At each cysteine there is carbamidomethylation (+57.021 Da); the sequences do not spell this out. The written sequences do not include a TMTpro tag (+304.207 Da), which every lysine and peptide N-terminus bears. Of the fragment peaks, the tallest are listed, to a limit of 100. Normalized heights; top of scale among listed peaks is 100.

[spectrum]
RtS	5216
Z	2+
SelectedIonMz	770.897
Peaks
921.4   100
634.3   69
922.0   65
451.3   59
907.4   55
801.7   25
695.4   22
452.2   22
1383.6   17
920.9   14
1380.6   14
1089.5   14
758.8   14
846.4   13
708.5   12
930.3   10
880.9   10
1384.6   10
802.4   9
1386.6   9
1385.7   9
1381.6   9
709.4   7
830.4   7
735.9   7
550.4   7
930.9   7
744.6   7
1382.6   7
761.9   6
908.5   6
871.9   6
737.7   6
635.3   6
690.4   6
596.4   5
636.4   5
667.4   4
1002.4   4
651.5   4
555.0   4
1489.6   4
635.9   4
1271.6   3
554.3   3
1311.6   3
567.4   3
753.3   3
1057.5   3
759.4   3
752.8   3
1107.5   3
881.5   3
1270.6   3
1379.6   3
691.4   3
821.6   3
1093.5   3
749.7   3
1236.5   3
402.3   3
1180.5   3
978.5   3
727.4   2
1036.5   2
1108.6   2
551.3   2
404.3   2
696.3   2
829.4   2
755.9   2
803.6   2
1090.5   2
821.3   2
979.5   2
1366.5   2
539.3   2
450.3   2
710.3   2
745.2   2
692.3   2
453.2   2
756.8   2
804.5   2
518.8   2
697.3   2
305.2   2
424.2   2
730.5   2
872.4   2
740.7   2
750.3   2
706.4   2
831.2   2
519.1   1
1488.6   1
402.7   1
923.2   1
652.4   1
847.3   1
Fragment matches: 424.2 (a(1)), 452.2 (b(1)), 453.2 (b(1) M+1), 539.3 (b(2)), 596.4 (b(3)), 634.3 (y(4)), 635.3 (y(4) M+1), 667.4 (a(4)), 695.4 (b(4)), 696.3 (b(4) M+1), 761.9 (precursor-18^2), 829.4 (y(6)-17), 846.4 (y(6)), 847.3 (y(6) M+1), 907.4 (b(6)), 908.5 (b(6) M+1), 1002.4 (y(8)), 1089.5 (y(9)), 1090.5 (y(9) M+1), 1093.5 (b(7)), 1180.5 (b(8)), 1366.5 (b(9))
ID: FSGVPDWSWR (0.99)
Theoretical neutral mass: 1539.7795 Da; Share of listed intensity explained: 30%; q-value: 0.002; Protein match: Membrane protein (KY5_0151c, A0A291Q0F6); Observed mass: 1539.779 Da; Order not fixed by the main ion series: P5-D6

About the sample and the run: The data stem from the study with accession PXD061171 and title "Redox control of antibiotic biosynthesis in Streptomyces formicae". The sample derives from Streptomyces formicae. The sample: material: whole-cell biomass; medium: SFM agar; time: 5 days growth. Digestion was done with trypsin. Tandem mass spectra were obtained on Orbitrap Eclipse by means of CID fragmentation. Fragment masses are of low resolution, good to about 0.5 m/z.